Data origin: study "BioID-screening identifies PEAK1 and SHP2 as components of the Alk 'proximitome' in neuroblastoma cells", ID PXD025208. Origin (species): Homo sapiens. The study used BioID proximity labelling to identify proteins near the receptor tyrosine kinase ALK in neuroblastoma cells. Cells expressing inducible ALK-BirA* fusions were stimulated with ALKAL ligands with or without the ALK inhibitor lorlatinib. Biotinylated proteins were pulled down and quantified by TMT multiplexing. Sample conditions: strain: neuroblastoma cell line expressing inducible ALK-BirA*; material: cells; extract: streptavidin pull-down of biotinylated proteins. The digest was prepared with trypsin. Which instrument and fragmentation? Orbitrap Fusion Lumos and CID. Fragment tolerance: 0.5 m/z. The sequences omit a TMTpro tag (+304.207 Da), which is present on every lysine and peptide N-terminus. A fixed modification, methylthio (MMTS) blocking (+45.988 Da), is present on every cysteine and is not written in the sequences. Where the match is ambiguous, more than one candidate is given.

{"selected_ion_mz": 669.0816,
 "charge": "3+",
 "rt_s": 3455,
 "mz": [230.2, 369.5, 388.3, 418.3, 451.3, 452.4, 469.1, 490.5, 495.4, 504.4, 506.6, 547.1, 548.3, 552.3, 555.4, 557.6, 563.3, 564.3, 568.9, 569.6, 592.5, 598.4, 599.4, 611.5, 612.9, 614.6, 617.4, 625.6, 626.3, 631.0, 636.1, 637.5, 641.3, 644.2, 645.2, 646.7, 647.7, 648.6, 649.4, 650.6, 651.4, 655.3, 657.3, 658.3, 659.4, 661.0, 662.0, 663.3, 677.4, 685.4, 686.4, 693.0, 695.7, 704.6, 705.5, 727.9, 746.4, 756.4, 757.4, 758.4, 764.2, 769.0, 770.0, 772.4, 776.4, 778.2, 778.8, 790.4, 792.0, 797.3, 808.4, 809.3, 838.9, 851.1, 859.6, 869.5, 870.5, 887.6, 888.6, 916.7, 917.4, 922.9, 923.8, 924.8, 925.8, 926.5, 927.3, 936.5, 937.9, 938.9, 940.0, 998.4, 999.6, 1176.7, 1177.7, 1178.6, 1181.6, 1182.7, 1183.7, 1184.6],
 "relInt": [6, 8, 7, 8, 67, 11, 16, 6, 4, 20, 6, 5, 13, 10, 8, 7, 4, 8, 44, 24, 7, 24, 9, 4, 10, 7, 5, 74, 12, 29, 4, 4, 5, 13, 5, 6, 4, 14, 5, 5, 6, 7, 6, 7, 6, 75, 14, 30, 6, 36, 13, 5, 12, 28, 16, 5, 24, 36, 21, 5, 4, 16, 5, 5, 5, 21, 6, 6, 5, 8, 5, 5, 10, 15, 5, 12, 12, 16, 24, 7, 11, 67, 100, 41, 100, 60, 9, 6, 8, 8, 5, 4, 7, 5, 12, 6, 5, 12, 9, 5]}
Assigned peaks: 661.0 is b7++ | 625.6 is b6++ | 451.3 is y1+ | 568.9 is b5++ | 685.4 is y3+ | 756.4 is y4+ | 663.3 is prec-H2O+++ | 704.6 is b8++ | 598.4 is y2+ | 778.2 is b9++ | 757.4 is y4+ 13C | 504.4 is b4++ | 769.0 is b9-H2O++ | 469.1 is b3++ | 686.4 is y3+ 13C | 869.5 is y5+ | 695.7 is b8-H2O++ | 452.4 is y1+ 13C | 936.5 is b3+ | 998.4 is y6+
Plausible peptides:
  KAQAELASFK	99%
Modifications: only the fixed ones
Chemical formula: C73[13C]21H156N16[15N]6O24
Monoisotopic mass: 2004.2189 Da
Precursor error: +2.0 ppm
Intensity explained: 36%
Cleavages seen: 7 of 9
Source protein: Golgin subfamily B member 1 (GOLGB1, Q14789)
Protein positions: 2072-2081
Neutral mass: 2004.223 Da